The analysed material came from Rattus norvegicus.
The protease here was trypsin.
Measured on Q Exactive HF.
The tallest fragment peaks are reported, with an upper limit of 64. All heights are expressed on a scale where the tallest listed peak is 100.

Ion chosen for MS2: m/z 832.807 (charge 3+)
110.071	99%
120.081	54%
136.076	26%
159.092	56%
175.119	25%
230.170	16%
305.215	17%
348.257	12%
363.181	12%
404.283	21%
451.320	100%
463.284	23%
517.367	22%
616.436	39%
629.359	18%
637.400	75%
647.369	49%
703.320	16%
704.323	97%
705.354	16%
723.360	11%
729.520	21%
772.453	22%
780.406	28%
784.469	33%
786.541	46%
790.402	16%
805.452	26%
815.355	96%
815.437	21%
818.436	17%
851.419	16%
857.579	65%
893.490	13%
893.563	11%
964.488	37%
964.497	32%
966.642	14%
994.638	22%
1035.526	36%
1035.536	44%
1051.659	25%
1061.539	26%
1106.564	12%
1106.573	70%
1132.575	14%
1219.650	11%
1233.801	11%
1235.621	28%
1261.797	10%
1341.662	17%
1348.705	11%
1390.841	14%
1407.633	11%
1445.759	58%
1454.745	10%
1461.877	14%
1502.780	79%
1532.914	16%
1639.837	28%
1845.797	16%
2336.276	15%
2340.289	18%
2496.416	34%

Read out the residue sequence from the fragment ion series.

The precursor ion (m/z 832.807, charge 3+) has a neutral mass of 2495.399 Da.

y fragments, read from the C-terminus, starting with one water and one proton (19.018):
y1 175.119: +156.101 = R
y 723.360: +548.241 = a gap (residues unknown)
y 851.419: +128.059 = Q
y 964.497: +113.078 = L/I
y 1035.536: +71.039 = A
y 1106.573: +71.037 = A
y 1235.621: +129.048 = E
y 1348.705: +113.084 = L/I
y 1445.759: +97.054 = P
y 1502.780: +57.021 = G
y 1639.837: +137.057 = H
Spacing between the final y ion and MH+: 856.57 = a gap (residues unknown)

b series read N-terminus first; origin at a proton (1.007):
b1 404.283: +403.276 = V with the terminal +304.21
b2 517.367: +113.084 = L/I
b3 616.436: +99.069 = V
b4 729.520: +113.084 = L/I
b5 786.541: +57.021 = G
b6 857.579: +71.038 = A
b7 994.638: +137.059 = H
b8 1051.659: +57.021 = G
b10 1261.797: +210.138 = a gap, perhaps L/I + P
b11 1390.841: +129.044 = E
b12 1461.877: +71.036 = A
b13 1532.914: +71.037 = A

Putting the steps together: (+304.21)-VLVLGAHGPLEAALQ<548.241>R. This is not a full sequence. Each L may be isoleucine.

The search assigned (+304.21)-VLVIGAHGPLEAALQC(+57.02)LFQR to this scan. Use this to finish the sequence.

The gap of 548.241 is C(+57.02)LFQ, calculated 548.242.
Whole peptide: calculated 2495.401 Da, measured 2495.399.

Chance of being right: 0.99
Interpreted peaks: 175.119 y1 | 723.360 y5 | 851.419 y6 | 964.497 y7 | 1035.536 y8 | 1106.573 y9 | 1235.621 y10 | 1348.705 y11 | 1445.759 y12 | 1502.780 y13 | 1639.837 y14 | 404.283 b1 | 517.367 b2 | 616.436 b3 | 729.520 b4 | 786.541 b5 | 857.579 b6 | 994.638 b7 | 1051.659 b8 | 1261.797 b10 | 1390.841 b11 | 1461.877 b12 | 1532.914 b13 | 966.642 a7 | 1233.801 a10 | 2496.416 parent | 110.071 H immonium | 120.081 F immonium | 305.215 tag ion